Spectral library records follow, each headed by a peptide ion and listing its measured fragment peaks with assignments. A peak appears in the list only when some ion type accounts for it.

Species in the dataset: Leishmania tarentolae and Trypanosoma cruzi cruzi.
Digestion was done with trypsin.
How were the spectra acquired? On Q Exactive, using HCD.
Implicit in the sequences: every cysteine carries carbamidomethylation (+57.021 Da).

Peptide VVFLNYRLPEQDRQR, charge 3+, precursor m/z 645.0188
171.1491	100	a2
175.1190	22	y1
199.1440	49	b2
230.1429	27	y3²⁺
303.1783	6	y2
346.2115	14	b3
351.6854	13	y5²⁺
442.2517	3	y3-NH3
459.2780	11	y3
578.9725	30	y13³⁺
611.9945	13	y14³⁺
612.3297	16	y14³⁺ isotope
639.3447	5	precursor-NH3³⁺
672.3455	4	y10-NH3²⁺
728.8770	6	b12-H2O²⁺
729.3679	19	b12-NH3²⁺
737.8796	9	b12²⁺
785.4166	6	y12-H2O²⁺
785.9119	19	y12-NH3²⁺
794.4199	13	y12²⁺
858.9490	24	y13-H2O²⁺
859.4452	60	y13-NH3²⁺
867.9553	38	y13²⁺
879.9700	3	b14²⁺
908.4942	5	y14-H2O²⁺
908.9778	14	y14-NH3²⁺
911.4339	6	y7-NH3
917.4926	6	y14²⁺
917.9876	8	y14²⁺ isotope
1231.6924	6	b10
1474.7656	11	b12
Confidence: 0.99

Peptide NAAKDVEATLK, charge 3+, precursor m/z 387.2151
84.0450	22	E-H2O immonium
84.0814	39	K-NH3 immonium
86.0970	100	L/I immonium
87.0558	30	a1
88.0398	5	D immonium
101.1079	2	K immonium
102.0554	44	E immonium
115.0872	5	AA-CO internal
129.1024	77	y1-H2O
130.0865	20	y1-NH3
143.0813	2	AA internal
145.0974	2	AT-CO internal
147.1128	38	y1
155.0819	3	AT-H2O internal
158.0925	29	a2
173.0924	3	AT internal
186.0875	7	b2
187.1440	22	TL-CO internal
200.1393	6	AK internal
215.1393	4	TL internal
216.6438	2	y4²⁺
242.1870	3	y2-H2O
244.1293	3	KD internal
260.1970	19	y2
284.1234	3	EAT-H2O internal
302.1360	2	EAT internal
315.1660	1	AKD internal
361.2440	18	y3
368.1916	2	b4-NH3
379.2058	3	y7-H2O²⁺
414.2731	8	y4-H2O
432.2815	33	y4
452.2596	3	y8²⁺
483.2228	3	b5-NH3
500.2483	3	b5
543.3184	10	y5-H2O
561.3232	13	y5
660.3928	5	y6
757.4086	2	y7-H2O
775.4207	18	y7
Confidence: 0.99

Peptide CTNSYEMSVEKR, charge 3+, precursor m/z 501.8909
104.0532	44	M immonium
112.0874	3	R-NH3 immonium
133.0432	55	a1
136.0759	80	Y immonium
159.1131	13	SV-CO internal
174.0876	11	NS-CO internal
175.1192	45	y1
184.0719	3	NS-H2O internal
187.1082	3	SV internal
202.0826	17	NS internal
216.0979	11	TN internal
223.1081	28	SY-CO internal
234.0910	41	a2
244.0750	6	b2-H2O
251.1028	11	SY internal
262.0853	26	b2
265.1180	6	YE-CO internal
266.1661	4	y4²⁺
285.1201	4	TNS-H2O internal
286.1878	4	y2-NH3
293.1133	13	YE internal
303.1300	5	TNS internal
303.2139	53	y2
309.6819	9	y5²⁺
330.1094	4	EMS-H2O internal
347.1365	5	NSY-H2O internal
348.1199	5	EMS internal
358.1179	6	b3-H2O
365.1461	9	NSY internal
375.2025	7	y6²⁺
376.1280	8	b3
380.1449	6	SYE internal
414.2470	3	y3-H2O
415.2317	3	y3-NH3
430.7209	6	y7-H2O²⁺
432.2577	39	y3
439.7245	5	y7²⁺
445.1490	14	b4-H2O
463.1602	19	b4
521.2563	5	y8²⁺
531.3261	33	y4
564.7701	12	y9²⁺
600.3469	4	y5-H2O
601.3312	6	y5-NH3
608.2161	7	b5-H2O
613.2816	5	y10-NH3²⁺
618.3577	100	y5
621.7932	4	y10²⁺
672.3116	3	y11²⁺
731.3901	5	y6-H2O
732.3763	4	y6-NH3
737.2563	6	b6-H2O
738.2469	5	b6-NH3
749.3979	67	y6
755.2716	5	b6
860.4282	8	y7-H2O
878.4417	45	y7
1041.5050	15	y8
1128.5410	8	y9
Confidence: 0.99

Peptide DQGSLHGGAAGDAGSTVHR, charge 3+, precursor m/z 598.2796
129.0657	16	GA internal
143.0811	11	AA internal
157.1092	12	y1-H2O
158.0927	16	y1-NH3
175.1185	77	y1
226.0815	10	b2-H2O
227.0663	31	b2-NH3
244.0932	66	b2
312.1776	28	y2
411.2463	18	y3
512.2943	37	y4
656.3466	100	y6
727.3854	38	y7
823.3656	34	b9
899.4364	26	y9
1066.4476	27	b12
Confidence: 0.90